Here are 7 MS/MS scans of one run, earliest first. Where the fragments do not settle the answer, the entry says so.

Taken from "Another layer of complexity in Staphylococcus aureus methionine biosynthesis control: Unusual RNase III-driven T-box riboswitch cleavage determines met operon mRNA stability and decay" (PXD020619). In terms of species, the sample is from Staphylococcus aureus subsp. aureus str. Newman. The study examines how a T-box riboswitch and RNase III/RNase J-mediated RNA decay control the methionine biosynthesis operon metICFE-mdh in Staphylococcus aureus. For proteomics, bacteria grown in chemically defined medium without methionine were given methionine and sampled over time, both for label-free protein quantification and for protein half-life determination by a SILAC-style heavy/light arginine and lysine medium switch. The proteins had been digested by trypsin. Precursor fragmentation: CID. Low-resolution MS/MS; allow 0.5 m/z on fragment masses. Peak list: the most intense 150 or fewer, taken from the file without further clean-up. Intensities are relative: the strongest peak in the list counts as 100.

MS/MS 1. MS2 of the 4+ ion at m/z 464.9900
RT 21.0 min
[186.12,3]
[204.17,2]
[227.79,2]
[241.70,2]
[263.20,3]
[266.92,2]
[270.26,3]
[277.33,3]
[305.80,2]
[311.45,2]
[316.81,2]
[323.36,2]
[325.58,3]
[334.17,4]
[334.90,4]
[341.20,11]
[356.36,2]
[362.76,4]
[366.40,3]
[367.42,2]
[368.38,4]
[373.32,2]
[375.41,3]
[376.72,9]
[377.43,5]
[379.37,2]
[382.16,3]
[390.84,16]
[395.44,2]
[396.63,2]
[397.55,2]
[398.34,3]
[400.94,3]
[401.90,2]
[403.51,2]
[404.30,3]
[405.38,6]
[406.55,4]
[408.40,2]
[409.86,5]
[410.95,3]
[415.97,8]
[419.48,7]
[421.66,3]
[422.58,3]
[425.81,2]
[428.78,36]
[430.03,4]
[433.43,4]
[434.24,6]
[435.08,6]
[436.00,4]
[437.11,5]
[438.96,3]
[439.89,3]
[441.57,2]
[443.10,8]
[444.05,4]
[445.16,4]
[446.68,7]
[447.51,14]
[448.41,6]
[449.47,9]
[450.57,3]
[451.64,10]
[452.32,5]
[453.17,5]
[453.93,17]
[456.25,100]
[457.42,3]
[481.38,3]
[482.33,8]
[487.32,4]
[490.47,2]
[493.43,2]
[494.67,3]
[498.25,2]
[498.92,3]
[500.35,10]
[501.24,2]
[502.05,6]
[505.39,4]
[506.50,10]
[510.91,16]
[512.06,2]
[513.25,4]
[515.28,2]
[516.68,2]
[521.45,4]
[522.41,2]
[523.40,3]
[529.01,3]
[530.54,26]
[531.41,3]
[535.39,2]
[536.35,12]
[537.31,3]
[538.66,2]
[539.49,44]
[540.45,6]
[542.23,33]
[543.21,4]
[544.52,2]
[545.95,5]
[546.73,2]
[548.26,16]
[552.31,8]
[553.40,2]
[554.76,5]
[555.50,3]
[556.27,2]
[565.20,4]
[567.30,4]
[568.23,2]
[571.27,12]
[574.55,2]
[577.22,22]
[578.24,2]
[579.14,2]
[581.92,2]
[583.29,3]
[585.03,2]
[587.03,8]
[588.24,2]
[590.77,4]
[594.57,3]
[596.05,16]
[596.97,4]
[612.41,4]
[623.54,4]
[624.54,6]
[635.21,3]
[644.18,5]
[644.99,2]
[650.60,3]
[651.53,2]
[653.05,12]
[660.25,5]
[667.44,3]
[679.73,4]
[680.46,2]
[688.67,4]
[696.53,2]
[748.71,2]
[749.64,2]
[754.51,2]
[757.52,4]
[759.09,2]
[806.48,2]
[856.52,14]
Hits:
* (cam)-SKEHANIGTIGHVDHGK	very low
* SKEHANIGTIGH(cam)VDHGK	very low
* SKEHANIGTIGHVDH(cam)GK	very low
* SKEHANIGTIGHVD(cam)HGK	very low
The peaks do not settle the modification site.
Peak assignments for the leading candidate:
| m/z | ion |
|---|---|
| 456.25 | y(4)+ |
| 539.49 | b(4)+ |
| 510.91 | y(10)++ |
| 571.27 | b(16)+++ |
| 341.20 | y(3)+ |
| 506.50 | b(14)+++ |
| 482.33 | y(9)++ |
| 552.31 | b(15)+++ |
| 540.45 | b(4)+ 13C |
| 457.42 | y(4)+ 13C |

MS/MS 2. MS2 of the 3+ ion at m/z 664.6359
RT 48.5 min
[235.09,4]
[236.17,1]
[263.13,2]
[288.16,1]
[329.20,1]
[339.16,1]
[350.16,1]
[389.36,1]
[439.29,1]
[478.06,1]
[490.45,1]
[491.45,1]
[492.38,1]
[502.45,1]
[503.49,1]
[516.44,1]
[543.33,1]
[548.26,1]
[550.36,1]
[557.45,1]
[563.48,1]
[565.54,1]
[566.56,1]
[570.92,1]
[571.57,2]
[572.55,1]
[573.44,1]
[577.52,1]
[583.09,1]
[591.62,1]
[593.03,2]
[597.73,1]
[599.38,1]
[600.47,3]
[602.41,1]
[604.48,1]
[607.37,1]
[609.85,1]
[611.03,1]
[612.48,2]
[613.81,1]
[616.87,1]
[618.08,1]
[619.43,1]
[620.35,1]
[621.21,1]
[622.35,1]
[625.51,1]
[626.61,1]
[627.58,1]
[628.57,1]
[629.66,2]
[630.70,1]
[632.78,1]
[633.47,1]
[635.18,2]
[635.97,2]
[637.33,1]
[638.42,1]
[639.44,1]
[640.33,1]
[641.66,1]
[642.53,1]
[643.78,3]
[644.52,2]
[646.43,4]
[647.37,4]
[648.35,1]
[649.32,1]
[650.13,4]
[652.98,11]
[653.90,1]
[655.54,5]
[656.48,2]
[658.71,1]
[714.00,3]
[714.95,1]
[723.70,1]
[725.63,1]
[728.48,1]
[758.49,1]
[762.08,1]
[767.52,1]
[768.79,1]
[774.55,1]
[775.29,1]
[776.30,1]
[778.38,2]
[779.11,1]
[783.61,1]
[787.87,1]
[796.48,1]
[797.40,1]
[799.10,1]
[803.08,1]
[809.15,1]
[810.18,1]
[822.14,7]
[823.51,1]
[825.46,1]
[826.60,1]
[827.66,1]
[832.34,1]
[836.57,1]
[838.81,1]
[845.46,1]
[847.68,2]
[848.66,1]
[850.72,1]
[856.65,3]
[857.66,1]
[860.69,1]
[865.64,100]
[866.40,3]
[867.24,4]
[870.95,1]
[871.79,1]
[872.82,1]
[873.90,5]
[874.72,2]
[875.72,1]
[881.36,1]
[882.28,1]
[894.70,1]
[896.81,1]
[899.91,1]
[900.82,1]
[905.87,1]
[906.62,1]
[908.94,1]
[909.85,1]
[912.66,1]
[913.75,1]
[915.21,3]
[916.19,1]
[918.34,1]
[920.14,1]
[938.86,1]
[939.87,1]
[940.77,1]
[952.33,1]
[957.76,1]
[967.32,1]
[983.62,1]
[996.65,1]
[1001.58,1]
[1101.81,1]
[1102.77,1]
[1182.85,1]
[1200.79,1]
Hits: unidentified

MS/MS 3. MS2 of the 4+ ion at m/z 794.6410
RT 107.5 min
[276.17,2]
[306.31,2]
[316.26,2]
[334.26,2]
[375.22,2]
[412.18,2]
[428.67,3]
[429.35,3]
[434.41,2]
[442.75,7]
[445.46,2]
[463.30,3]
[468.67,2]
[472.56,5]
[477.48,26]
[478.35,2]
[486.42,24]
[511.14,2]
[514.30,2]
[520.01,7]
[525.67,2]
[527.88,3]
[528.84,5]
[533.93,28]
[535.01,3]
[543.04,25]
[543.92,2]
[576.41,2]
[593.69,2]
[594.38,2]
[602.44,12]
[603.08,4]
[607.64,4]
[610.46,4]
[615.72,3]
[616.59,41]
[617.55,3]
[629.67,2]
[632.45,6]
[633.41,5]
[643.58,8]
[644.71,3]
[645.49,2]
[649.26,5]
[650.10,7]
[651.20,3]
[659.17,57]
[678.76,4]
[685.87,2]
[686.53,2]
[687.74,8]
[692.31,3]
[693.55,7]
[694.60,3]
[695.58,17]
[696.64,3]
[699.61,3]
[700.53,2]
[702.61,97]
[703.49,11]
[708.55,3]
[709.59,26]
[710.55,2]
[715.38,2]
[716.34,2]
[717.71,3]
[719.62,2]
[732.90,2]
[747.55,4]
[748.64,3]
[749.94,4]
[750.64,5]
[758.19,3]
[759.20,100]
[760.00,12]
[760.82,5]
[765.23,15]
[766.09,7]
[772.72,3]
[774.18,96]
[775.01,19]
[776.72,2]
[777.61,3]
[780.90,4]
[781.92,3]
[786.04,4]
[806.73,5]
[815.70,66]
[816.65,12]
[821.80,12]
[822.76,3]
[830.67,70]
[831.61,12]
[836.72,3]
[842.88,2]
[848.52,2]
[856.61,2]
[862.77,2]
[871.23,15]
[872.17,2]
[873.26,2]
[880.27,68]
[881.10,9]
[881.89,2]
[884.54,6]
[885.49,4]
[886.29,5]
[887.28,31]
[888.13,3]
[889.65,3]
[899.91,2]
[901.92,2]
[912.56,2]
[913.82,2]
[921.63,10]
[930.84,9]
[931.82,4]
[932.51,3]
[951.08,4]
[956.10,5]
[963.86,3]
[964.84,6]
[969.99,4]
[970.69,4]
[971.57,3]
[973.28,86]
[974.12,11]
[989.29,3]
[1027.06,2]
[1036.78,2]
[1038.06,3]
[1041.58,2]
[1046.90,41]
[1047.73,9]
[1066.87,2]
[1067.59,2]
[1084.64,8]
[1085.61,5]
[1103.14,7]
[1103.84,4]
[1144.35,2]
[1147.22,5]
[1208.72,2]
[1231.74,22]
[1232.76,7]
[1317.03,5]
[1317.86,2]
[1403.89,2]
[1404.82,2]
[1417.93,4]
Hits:
* N(-nh3)NGGGHLNHSLFWELLSPNSEEKGTVVEK	very low
* NN(-nh3)GGGHLNHSLFWELLSPNSEEKGTVVEK	very low
* NNGGGHLN(-nh3)HSLFWELLSPNSEEKGTVVEK	very low
The peaks do not settle the modification site.
Peak assignments for the leading candidate:
| m/z | ion |
|---|---|
| 759.20 | y(14)++ |
| 702.61 | y(13)++ |
| 774.18 | b(14)++ |
| 973.28 | y(17)++ |
| 830.67 | b(15)++ |
| 880.27 | y(16)++ |
| 815.70 | y(15)++ |
| 659.17 | y(12)++ |
| 1046.90 | y(18)++ |
| 616.59 | b(12)++ |
| 887.28 | b(16)++ |
| 533.93 | b(11)-H2O++ |
| 709.59 | b(13)++ |
| 543.04 | b(11)++ |
| 486.42 | b(10)++ |
| 1231.74 | b(12)+ |
| 821.80 | b(15)-H2O++ or b(15)-NH3++ |
| 921.63 | b(17)-H2O++ |
| 930.84 | b(17)++ |
| 1084.64 | b(11)+ |
| 1232.76 | b(12)+ 13C |
| 632.45 | y(6)+ |
| 1085.61 | b(11)+ 13C |
| 889.65 | y(8)+ |
| 375.22 | y(3)+ |

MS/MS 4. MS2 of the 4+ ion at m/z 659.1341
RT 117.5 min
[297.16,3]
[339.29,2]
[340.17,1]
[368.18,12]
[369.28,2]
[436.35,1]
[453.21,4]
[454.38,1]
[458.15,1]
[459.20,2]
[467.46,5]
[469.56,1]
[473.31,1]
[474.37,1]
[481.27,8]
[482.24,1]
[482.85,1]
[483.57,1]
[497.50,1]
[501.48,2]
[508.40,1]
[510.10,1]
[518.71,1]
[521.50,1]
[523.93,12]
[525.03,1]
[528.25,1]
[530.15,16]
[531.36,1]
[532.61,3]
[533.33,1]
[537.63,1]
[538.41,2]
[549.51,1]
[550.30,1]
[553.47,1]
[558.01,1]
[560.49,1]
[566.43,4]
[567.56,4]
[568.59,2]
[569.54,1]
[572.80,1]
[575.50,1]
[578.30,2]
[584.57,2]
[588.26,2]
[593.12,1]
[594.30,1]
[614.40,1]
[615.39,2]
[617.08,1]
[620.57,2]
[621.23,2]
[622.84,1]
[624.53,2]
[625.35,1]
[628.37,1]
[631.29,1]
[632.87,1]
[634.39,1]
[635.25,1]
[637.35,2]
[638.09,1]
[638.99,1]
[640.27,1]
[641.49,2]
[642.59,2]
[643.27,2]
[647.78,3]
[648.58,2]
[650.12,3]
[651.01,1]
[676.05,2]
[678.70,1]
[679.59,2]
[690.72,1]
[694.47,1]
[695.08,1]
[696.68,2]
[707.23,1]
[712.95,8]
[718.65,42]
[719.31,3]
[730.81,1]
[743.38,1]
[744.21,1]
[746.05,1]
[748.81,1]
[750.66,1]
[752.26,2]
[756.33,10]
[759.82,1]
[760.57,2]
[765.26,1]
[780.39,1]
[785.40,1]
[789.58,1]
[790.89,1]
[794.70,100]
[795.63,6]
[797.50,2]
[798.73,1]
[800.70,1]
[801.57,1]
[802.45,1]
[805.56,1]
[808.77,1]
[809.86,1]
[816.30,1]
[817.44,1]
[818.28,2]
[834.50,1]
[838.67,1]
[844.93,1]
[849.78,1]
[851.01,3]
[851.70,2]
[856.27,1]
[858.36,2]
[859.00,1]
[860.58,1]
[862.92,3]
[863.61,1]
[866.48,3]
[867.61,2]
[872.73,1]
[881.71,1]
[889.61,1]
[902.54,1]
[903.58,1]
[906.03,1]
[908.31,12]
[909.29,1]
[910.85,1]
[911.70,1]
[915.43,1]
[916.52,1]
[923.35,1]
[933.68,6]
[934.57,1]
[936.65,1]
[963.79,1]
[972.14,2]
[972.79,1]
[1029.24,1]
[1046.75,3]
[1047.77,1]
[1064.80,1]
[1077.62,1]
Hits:
* (+26)-VGNALPLQNIPVGTVVHNIELKPGK	high
Theoretical neutral mass: 2632.5065 Da
Source protein: Large ribosomal subunit protein uL2 (rplB, A6QJ89)
Peak assignments:
| m/z | ion |
|---|---|
| 794.70 | y(15)++ |
| 718.65 | y(20)+++ |
| 530.15 | y(15)+++ |
| 368.18 | b(4)+ |
| 523.93 | b(10)++ |
| 908.31 | y(17)++ |
| 756.33 | y(21)+++ |
| 481.27 | b(5)+ |
| 297.16 | b(3)+ |
| 851.01 | y(16)++ |
| 696.68 | y(13)++ |
| 641.49 | b(13)-H2O++ |
| 369.28 | b(4)+ 13C |
| 482.24 | b(5)+ 13C |

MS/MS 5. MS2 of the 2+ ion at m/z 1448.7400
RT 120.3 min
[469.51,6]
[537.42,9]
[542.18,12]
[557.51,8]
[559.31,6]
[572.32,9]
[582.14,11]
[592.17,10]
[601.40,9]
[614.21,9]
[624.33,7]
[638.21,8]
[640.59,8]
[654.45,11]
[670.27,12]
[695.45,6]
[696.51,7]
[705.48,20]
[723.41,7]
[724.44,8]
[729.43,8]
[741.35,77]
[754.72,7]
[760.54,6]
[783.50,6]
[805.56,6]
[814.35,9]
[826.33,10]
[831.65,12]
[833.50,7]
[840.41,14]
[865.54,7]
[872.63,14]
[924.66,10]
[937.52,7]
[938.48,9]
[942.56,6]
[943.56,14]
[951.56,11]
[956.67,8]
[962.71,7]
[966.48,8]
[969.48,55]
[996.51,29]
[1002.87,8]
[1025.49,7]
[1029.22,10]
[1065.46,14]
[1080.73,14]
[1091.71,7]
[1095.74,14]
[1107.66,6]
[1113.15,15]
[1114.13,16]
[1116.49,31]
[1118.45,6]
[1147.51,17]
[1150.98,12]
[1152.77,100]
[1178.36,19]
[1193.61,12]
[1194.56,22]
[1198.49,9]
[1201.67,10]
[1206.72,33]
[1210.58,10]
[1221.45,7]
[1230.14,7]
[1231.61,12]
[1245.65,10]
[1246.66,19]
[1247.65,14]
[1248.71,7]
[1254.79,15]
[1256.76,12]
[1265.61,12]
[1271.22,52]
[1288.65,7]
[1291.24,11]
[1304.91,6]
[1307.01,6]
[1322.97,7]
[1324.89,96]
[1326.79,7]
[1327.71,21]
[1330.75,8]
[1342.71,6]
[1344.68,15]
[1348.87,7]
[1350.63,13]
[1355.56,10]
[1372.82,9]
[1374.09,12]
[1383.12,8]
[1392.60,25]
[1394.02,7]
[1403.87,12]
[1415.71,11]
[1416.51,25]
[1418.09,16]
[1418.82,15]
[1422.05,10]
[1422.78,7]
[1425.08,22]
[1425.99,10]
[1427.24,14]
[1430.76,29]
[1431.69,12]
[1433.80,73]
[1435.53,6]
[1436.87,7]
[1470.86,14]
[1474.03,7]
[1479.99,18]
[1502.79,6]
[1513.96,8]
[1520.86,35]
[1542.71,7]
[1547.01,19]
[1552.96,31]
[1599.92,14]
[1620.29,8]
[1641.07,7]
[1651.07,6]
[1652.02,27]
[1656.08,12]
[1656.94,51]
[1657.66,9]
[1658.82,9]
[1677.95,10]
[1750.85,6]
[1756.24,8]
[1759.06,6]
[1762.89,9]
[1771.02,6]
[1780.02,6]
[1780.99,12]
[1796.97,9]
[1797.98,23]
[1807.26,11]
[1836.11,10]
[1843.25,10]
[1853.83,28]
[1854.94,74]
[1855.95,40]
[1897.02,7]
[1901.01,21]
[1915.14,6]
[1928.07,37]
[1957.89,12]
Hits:
* (+26)-SLEEGQAVEFEVVEGDRGPQAANVVKL	high
Theoretical neutral mass: 2895.4614 Da
Source protein: Cold shock protein CspA (cspA, Q7A2R8)
Peak assignments:
| m/z | ion |
|---|---|
| 1152.77 | y(11)+ |
| 1324.89 | y(13)+ |
| 741.35 | b(7)+ |
| 969.48 | b(9)+ |
| 1271.22 | y(24)++ |
| 1928.07 | y(18)+ |
| 1206.72 | y(23)++ |
| 1116.49 | b(10)+ |
| 1552.96 | y(15)+ |
| 996.51 | y(10)+ |
| 1652.02 | y(16)+ |
| 1327.71 | b(12)-NH3+ |
| 1901.01 | b(17)+ |
| 1178.36 | y(22)++ |
| 1114.13 | y(21)++ |
| 1344.68 | b(12)+ |
| 840.41 | b(8)+ |
| 1780.99 | y(17)+ |
| 670.27 | b(6)+ |
| 542.18 | b(5)+ |
| 1957.89 | b(18)+ |
| 951.56 | b(9)-H2O+ |
| 1245.65 | b(11)+ |
| 1029.22 | y(19)++ |
| 572.32 | y(5)+ |
| 724.44 | b(7)-NH3+ |
| 696.51 | y(7)-H2O+ |
| 723.41 | b(7)-H2O+ |
| 1436.87 | y(14)-NH3+ |

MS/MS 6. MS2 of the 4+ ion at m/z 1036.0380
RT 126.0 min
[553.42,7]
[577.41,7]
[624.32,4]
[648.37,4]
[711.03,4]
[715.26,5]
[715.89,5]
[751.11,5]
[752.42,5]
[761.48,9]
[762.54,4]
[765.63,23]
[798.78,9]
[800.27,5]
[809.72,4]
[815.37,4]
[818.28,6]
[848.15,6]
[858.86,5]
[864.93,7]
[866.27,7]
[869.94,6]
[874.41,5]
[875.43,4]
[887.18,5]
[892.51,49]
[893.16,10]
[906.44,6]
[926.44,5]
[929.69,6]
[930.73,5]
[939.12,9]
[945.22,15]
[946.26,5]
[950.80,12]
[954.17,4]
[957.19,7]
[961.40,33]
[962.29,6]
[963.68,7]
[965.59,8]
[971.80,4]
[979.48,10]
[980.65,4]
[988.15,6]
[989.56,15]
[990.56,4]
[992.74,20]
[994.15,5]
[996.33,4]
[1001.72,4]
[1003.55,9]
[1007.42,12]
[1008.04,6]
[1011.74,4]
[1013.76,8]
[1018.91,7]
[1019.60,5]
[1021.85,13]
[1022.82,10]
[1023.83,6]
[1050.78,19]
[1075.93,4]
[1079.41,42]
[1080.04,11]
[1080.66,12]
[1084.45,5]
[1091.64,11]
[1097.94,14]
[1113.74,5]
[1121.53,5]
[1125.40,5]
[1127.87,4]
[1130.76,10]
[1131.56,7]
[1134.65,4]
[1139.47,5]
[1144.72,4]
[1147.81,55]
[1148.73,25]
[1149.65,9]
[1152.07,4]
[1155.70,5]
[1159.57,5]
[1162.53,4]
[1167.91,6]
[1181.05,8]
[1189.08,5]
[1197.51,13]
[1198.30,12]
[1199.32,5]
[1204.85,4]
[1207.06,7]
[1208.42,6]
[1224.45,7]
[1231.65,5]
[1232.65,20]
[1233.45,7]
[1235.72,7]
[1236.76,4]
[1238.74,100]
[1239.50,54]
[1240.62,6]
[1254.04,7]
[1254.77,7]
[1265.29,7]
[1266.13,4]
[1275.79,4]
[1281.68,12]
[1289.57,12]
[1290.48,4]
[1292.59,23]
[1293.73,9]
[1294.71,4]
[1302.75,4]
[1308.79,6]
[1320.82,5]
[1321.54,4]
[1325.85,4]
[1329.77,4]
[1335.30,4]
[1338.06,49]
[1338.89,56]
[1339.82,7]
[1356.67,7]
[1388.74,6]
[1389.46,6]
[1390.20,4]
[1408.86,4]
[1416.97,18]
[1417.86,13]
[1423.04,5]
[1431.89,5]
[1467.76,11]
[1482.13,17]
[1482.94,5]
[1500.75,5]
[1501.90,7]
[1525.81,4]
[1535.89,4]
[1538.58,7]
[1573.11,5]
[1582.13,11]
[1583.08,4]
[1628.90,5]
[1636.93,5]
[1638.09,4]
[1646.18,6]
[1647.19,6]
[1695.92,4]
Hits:
* DAIKPNLVQSIEGTPALVHGGPFAN(deam)IAHGC(cam)NSILATETAR	low
* DAIKPNLVQSIEGTPALVHGGPFANIAHGC(cam)N(deam)SILATETAR	low
The peaks do not settle the modification site.
Source protein: Formate--tetrahydrofolate ligase (fhs, A6QHR5)
Peak assignments for the leading candidate:
| m/z | ion |
|---|---|
| 1238.74 | y(36)+++ |
| 1147.81 | y(22)++ |
| 1338.06 | y(26)++ |
| 892.51 | y(26)+++ |
| 1079.41 | y(21)++ |
| 961.40 | y(9)+ |
| 1292.59 | y(12)+ |
| 992.74 | b(19)++ |
| 1482.13 | y(29)++ |
| 1097.94 | y(32)+++ or b(22)++ |
| 1197.51 | y(23)++ |
| 1289.57 | y(25)++ |
| 950.80 | b(28)+++ |
| 1582.13 | y(31)++ or b(31)-H2O++ |
| 979.48 | b(9)+ |
| 1130.76 | y(33)+++ |
| 1293.73 | y(12)+ 13C |
| 761.48 | y(7)+ |
| 1235.72 | y(11)+ |
| 577.41 | y(5)+ |
| 1308.79 | b(12)+ |
| 962.29 | y(9)+ 13C |
| 752.42 | b(7)+ |
| 1500.75 | y(14)+ |
| 762.54 | y(7)+ 13C |
| 980.65 | b(9)+ 13C |
| 1236.76 | y(11)+ 13C |
| 648.37 | y(6)+ |

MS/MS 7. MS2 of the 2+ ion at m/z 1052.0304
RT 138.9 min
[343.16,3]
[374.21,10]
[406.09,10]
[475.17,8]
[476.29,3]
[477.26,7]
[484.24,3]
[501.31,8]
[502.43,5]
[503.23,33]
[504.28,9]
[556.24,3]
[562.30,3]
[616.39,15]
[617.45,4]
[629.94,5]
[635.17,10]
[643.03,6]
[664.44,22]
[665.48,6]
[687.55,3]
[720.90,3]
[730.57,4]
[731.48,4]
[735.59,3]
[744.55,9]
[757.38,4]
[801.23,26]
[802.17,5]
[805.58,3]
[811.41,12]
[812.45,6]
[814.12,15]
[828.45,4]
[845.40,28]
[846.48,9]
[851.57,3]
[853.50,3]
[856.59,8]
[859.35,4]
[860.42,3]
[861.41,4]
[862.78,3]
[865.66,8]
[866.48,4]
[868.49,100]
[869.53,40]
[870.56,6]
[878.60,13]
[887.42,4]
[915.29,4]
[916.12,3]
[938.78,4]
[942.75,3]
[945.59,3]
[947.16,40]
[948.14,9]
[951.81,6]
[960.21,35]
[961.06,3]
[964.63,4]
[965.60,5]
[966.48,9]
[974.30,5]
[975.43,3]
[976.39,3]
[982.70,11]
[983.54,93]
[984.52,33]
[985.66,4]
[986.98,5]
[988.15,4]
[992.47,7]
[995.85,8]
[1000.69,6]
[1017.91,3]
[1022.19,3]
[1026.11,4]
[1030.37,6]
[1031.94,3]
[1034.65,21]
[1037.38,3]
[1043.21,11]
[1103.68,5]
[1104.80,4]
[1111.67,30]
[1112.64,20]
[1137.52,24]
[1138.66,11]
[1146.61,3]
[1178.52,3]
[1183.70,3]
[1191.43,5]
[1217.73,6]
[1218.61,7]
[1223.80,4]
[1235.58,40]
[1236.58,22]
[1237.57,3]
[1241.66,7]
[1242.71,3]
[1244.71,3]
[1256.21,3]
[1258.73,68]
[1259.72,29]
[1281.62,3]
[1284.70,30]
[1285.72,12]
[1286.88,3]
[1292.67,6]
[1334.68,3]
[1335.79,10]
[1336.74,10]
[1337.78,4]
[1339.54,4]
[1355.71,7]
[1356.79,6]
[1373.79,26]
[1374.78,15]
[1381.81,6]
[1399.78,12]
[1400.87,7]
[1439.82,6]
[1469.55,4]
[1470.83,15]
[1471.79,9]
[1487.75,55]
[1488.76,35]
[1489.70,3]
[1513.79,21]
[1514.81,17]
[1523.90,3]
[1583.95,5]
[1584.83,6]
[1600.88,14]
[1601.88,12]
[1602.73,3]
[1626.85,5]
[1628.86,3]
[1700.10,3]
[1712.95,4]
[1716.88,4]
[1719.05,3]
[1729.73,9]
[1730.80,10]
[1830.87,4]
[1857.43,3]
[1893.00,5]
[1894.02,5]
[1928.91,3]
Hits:
* (+26)-LAYEINDFKDGFYNIVR	high
Theoretical neutral mass: 2102.0473 Da
Source protein: Small ribosomal subunit protein bS6 (rpsF, A6QE47)
Peak assignments:
| m/z | ion |
|---|---|
| 868.49 | y(7)+ |
| 983.54 | y(8)+ |
| 1258.73 | y(10)+ |
| 1487.75 | y(12)+ |
| 1235.58 | b(10)+ |
| 869.53 | y(7)+ 13C |
| 947.16 | y(15)++ |
| 1488.76 | y(12)+ 13C |
| 503.23 | b(4)+ |
| 984.52 | y(8)+ 13C |
| 1111.67 | y(9)+ |
| 1259.72 | y(10)+ 13C |
| 845.40 | b(7)+ |
| 801.23 | y(13)++ |
| 1373.79 | y(11)+ |
| 1236.58 | b(10)+ 13C |
| 664.44 | y(5)+ |
| 1112.64 | y(9)+ 13C |
| 616.39 | b(5)+ |
| 1374.78 | y(11)+ 13C |
| 1470.83 | y(12)-NH3+ |
| 1600.88 | y(13)+ |
| 811.41 | y(6)+ |
| 1601.88 | y(13)+ 13C |
| 982.70 | y(16)++ |
| 1043.21 | precursor-H2O++ |
| 374.21 | b(3)+ |
| 966.48 | y(8)-NH3+ |
| 504.28 | b(4)+ 13C |
| 1471.79 | y(12)-NH3+ 13C |
| 744.55 | y(12)++ |
| 846.48 | b(7)+ 13C |
| 501.31 | y(4)+ |
| 1218.61 | b(10)-NH3+ |
| 1355.71 | y(11)-H2O+ |
| 992.47 | b(8)+ |
| 1241.66 | y(10)-NH3+ |
| 812.45 | y(6)+ 13C |
| 1584.83 | b(13)-H2O+ |
| 665.48 | y(5)+ 13C |
| 1292.67 | b(11)+ |
| 1217.73 | b(10)-H2O+ |
| 1439.82 | b(12)+ |
| 1103.68 | b(9)-NH3+ |
| 1894.02 | y(15)+ 13C |
| 1893.00 | y(15)+ |
| 1712.95 | y(14)-NH3+ |
| 1716.88 | b(14)+ |
| 617.45 | b(5)+ 13C |
| 828.45 | b(7)-NH3+ |
| 1104.80 | b(9)-NH3+ 13C |
| 730.57 | b(6)+ |
| 1928.91 | b(16)+ |
| 1242.71 | y(10)-NH3+ 13C |
| 851.57 | y(7)-NH3+ |